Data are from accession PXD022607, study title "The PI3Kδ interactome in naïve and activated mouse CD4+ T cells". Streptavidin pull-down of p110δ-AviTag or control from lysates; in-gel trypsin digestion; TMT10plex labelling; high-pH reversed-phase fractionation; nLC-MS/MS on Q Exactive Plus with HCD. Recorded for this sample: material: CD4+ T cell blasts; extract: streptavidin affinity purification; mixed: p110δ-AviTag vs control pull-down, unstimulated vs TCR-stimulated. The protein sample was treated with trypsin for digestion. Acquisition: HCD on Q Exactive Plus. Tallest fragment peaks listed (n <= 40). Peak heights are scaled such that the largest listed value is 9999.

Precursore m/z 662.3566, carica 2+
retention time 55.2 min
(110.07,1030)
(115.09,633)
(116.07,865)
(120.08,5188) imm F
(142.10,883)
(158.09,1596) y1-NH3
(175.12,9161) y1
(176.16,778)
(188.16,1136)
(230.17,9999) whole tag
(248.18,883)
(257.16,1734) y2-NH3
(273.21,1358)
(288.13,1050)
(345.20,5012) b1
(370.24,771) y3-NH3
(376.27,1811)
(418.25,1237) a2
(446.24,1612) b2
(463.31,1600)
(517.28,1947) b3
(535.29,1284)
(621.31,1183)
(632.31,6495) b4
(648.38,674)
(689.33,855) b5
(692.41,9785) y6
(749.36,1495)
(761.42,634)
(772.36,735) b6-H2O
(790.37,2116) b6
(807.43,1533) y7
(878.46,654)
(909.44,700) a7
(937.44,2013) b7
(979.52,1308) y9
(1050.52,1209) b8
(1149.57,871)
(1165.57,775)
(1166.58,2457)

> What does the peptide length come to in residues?
A total of 10 residues.

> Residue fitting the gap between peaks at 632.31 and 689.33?
The residue matching the gap of 57.02 is glycine (G), residue mass 57.02.

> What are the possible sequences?
[+229.1629]-DTADGTFLVR
How sure: 99%